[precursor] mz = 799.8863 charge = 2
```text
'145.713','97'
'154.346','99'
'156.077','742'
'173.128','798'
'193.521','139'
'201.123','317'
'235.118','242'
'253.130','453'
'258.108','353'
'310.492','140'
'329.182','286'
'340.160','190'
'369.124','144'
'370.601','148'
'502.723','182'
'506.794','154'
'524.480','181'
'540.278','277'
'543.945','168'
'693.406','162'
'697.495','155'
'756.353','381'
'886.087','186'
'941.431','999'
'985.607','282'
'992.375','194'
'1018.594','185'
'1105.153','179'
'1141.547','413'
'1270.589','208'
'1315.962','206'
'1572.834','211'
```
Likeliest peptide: SIQESLGQSESLSPH, near certain, 99%
Theoretical neutral mass: 1597.7584 Da; Mass error: -0.2 ppm; Explained intensity: 64%; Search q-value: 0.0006; Observed mass: 1597.758 Da; Specificity: one end was not made by the enzyme; Order taken from the database: S1-I2, S5-L6, G7-Q8, S9-E10, S11-L12
Ions assigned:
- 156.077: y_1
- 173.128: a_2
- 201.123: b_2
- 235.118: y_2-H2O
- 253.130: y_2
- 258.108: QE internal
- 329.182: b_3
- 340.160: y_3
- 540.278: y_5
- 756.353: y_7
- 941.431: y_9
- 1141.547: y_11
- 1270.589: y_12

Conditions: Material from Mus musculus was analysed. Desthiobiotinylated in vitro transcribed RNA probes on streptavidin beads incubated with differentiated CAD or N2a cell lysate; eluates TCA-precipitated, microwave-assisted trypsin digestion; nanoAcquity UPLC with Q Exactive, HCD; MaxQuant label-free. The digest was prepared with trypsin. Spectra were acquired on Q Exactive HF. Peaks come from MaxQuant's processed lists, in which most multiply charged fragments are given as 1+.